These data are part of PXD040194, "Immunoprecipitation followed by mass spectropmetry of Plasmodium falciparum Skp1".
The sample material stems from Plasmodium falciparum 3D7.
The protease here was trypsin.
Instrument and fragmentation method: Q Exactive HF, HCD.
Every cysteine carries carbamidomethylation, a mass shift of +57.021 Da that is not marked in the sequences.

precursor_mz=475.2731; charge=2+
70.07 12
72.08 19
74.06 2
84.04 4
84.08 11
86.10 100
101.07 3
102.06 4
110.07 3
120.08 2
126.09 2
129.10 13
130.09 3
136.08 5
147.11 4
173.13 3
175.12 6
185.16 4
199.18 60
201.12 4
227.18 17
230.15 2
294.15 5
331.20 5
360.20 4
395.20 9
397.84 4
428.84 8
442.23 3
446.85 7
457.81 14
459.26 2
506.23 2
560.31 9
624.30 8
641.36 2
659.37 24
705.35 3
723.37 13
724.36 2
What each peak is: 147.11 -> y1+, 294.15 -> y2+, 395.20 -> y3+, 624.30 -> y5+, 723.37 -> y6+, 227.18 -> b2+, 129.10 -> y1-H2O+, 130.09 -> y1-NH3+, 230.15 -> y2-CH4SO+, 331.20 -> y3-CH4SO+, 459.26 -> y4-CH4SO+, 506.23 -> y4-NH3+, 560.31 -> y5-CH4SO+, 659.37 -> y6-CH4SO+, 705.35 -> y6-H2O+, 199.18 -> a2+, 173.13 -> internal-VT-CO, 201.12 -> internal-VT, 72.08 -> immonium V, 74.06 -> immonium T, 84.04 -> immonium Q-NH3, 84.08 -> immonium K-NH3, 86.10 -> immonium L/I, 101.07 -> immonium Q
Candidate peptides:
* LIVTQTM(ox)K	99%
PTMs: oxidation on M7 | Elemental formula: C41H76N10O13S | Calculated monoisotopic mass: 948.5314 Da | Cleavages seen: 5 of 7 | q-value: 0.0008 | Protein match: Beta-lactoglobulin (LGB, P02754) | Protein's organism: Bos taurus | Termini: one end was not made by the enzyme